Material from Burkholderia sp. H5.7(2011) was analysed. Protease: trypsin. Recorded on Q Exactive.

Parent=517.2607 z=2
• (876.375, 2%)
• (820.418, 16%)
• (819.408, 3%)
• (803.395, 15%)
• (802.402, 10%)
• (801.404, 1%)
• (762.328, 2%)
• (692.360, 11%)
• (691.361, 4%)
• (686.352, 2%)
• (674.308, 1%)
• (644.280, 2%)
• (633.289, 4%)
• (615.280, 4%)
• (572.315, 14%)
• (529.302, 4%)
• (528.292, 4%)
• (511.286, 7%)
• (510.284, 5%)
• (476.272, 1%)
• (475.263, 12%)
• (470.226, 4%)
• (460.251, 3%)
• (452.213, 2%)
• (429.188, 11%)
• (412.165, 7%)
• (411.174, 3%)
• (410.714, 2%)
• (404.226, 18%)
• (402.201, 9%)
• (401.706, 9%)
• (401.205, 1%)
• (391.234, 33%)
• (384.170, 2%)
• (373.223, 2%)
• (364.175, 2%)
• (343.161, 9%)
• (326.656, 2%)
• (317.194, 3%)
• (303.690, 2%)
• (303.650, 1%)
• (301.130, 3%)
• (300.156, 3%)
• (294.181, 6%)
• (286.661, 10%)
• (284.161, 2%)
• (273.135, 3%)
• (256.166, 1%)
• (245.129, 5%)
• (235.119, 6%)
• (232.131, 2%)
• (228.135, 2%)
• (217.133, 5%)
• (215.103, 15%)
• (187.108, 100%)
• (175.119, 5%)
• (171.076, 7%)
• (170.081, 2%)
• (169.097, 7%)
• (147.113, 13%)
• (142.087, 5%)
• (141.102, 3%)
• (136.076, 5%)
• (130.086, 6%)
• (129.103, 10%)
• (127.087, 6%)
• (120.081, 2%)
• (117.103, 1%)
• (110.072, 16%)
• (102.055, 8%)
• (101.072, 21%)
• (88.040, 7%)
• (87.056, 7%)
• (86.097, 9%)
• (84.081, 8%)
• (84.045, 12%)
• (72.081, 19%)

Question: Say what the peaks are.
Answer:
147.113 y1 +K
294.181 y2 +F
391.234 y3 +P
528.292 y4 +H
691.361 y5 +Y
819.408 y6 +Q
215.103 b2 +DV
343.161 b3 +Q
129.103 y1-H2O
130.086 y1-NH3
373.223 y3-H2O
510.284 y4-H2O
88.040 a1
187.108 a2
217.133 int PF-CO
228.135 int VQ
235.119 int HP
245.129 int PF
273.135 int YH-CO
301.130 int YH
429.188 int QYH
72.081 Imm-V
84.045 Imm-Q-NH3
84.081 Imm-K-NH3
101.072 Imm-Q
110.072 Imm-H
120.081 Imm-F
136.076 Imm-Y

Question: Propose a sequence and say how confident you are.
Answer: {"DVQYHPFK": 0.99}

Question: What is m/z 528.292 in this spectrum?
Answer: The signal at m/z 528.292 corresponds to y4, namely the last 4 residues (HPFK), charge 1+.

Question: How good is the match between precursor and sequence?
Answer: The theoretical value, m/z 517.2587, yields a relative error of +3.8 ppm.

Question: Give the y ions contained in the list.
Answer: y1, y2, y3, y4, y5 and y6.